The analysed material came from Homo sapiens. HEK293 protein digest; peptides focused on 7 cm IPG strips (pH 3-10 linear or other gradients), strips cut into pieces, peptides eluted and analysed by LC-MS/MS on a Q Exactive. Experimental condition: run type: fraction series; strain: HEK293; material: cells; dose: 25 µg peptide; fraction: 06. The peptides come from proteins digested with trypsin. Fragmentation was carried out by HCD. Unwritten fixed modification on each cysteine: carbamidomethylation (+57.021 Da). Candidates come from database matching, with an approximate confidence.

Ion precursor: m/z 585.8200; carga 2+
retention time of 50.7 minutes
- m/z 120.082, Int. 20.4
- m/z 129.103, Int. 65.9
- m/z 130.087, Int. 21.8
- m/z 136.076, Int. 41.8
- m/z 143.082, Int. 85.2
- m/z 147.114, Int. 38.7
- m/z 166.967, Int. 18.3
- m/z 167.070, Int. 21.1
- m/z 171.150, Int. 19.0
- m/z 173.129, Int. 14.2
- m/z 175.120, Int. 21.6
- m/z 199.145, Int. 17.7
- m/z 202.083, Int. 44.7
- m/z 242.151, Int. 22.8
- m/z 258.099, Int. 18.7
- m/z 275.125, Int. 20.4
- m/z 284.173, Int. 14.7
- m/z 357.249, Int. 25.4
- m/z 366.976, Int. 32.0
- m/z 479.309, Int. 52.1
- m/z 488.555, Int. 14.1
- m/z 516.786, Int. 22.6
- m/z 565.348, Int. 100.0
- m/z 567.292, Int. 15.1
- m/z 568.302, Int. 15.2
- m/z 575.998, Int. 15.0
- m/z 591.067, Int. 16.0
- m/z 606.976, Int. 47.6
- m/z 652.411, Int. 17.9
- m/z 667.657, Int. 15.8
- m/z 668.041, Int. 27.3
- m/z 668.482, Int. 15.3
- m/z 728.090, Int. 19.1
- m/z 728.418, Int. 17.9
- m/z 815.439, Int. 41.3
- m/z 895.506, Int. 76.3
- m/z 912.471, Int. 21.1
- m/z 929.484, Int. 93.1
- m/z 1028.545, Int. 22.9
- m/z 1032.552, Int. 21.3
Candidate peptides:
1. [Carbamyl]-VVNSYPLAHK (prob. 99%)
PTMs: carbamylation on the N-terminus
Explained intensity: 51%
Species: Homo sapiens
Observed mass: 1169.625 Da
Order taken from the database: P6-A8
Peak labels:
  147.114 y1
  284.173 y2
  565.348 y5
  728.418 y6
  815.439 y7
  929.484 y8
  1028.545 y9
  143.082 b1
  242.151 b2
  129.103 y1-H2O
  130.087 y1-NH3
  912.471 y8-NH3
  202.083 internal-NS
  136.076 immonium Y